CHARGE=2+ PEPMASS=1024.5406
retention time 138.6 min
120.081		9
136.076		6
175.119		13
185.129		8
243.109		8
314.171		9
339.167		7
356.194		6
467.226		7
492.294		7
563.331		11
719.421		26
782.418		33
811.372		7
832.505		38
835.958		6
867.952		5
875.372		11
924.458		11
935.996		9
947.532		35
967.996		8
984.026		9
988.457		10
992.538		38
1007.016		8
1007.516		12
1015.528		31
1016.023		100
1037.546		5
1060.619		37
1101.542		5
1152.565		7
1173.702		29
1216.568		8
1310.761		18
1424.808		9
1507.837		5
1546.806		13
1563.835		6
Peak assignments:
- 492.294: y_4
- 563.331: y_5 +A
- 719.421: y_7 +GV
- 832.505: y_8 +I
- 947.532: y_9 +D
- 1060.619: y_10 +I
- 1173.702: y_11 +L
- 1310.761: y_12 +H
- 1424.808: y_13 +N
- 867.952: y_15^2 +YM[Oxidation]
- 967.996: y_17^2 +AE
- 185.129: b_2 +IA
- 314.171: b_3 +E
- 875.372: b_7
- 988.457: b_8 +L
- 1101.542: b_9 +I
- 1216.568: b_10 +D
- 1507.837: y_14-CH4SO
- 835.958: y_15-CH4SO^2
- 935.996: y_17-CH4SO^2
- 811.372: b_7-CH4SO
- 924.458: b_8-CH4SO
- 1037.546: b_9-CH4SO
- 1152.565: b_10-CH4SO
- 992.538: prec-CH4SO^2
- 1015.528: prec-H2O^2
- 1016.023: prec-NH3^2
- 120.081: imm F
- 136.076: imm Y
Best match: IAEYM[Oxidation]NHLIDIGVAGFRL
P(correct): 50%
Competing matches: IAEYM[Oxidation]NHLIDIGVAGFRI, probability 50%
Precursor neutral mass: 2047.067 Da

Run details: The sample under study is from Homo sapiens. Sample conditions: material: stimulated saliva; extract: LysC and trypsin digest; method: nano-LC C18 reversed phase, Q Exactive HF, top12 DDA HCD. Fragment ions were generated by HCD.